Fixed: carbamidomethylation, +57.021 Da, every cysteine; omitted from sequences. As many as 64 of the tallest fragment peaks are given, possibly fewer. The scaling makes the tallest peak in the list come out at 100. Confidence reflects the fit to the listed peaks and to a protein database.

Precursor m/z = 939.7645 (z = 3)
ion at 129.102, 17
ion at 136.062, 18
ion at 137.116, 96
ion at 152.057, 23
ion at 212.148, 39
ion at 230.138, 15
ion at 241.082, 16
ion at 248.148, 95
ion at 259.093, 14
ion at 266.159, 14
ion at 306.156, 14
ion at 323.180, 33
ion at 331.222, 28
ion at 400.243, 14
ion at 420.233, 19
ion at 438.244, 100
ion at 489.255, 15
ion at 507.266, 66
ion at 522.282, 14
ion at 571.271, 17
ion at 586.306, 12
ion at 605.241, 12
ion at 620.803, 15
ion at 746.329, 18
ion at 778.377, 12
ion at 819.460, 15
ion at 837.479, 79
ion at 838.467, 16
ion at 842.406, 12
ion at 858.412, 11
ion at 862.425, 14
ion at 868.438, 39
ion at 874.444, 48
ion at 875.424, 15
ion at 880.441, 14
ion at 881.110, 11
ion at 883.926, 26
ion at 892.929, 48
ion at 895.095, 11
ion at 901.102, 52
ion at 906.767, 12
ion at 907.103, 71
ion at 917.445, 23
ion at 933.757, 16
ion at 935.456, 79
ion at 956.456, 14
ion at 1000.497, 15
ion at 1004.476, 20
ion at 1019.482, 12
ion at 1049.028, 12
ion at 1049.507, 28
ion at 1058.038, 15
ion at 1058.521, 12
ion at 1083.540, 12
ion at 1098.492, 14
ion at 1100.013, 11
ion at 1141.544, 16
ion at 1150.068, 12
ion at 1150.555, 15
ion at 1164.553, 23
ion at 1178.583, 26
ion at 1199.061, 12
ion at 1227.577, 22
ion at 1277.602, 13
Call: EK[Label:13C(6)15N(2)]GPTTGEGALDLSDVHS[Phospho]PPK[Label:13C(6)15N(2)]S[Phospho]PEGK[Label:13C(6)15N(2)]
Est. probability: 99%
Monoisotopic mass: 2816.2733 Da
Precursor mass error: -0.6 ppm
Source protein: Centrosomal protein 43 (CEP43, O95684)
Fragment annotation: [(137.116, "y1-H2O"), (212.148, "y2"), (248.148, "b2-H2O"), (266.159, "b2"), (306.156, "b3-NH3"), (323.180, "b3"), (331.222, "internal-PPK[Label:13C(6)15N(2)]"), (420.233, "b4"), (438.244, "y4"), (507.266, "y5-H3PO4"), (571.271, "y10-H3PO4(2+)"), (605.241, "y5"), (620.803, "y11-H3PO4(2+)"), (778.377, "y14-H3PO4(2+)"), (837.479, "y8-H3PO4"), (858.412, "b17(2+)"), (892.929, "b18-H3PO4(2+)"), (907.103, "p-H3PO4(3+)"), (917.445, "y8-H2O"), (933.757, "p-H2O(3+)"), (935.456, "y8"), (956.456, "y18-H3PO4(2+)"), (1004.476, "y9-H3PO4"), (1058.038, "b21-H3PO4(2+)"), (1098.492, "y20(2+)"), (1100.013, "y21-H3PO4(2+)"), (1141.544, "y10-H3PO4"), (1164.553, "b12"), (1199.061, "y23-H3PO4(2+)"), (1227.577, "y24-H3PO4(2+)")]

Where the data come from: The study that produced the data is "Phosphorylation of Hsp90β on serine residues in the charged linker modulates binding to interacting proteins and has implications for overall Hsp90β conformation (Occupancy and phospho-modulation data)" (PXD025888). The sample analysed here came from Homo sapiens. Measurements were performed with Orbitrap Fusion as the instrument.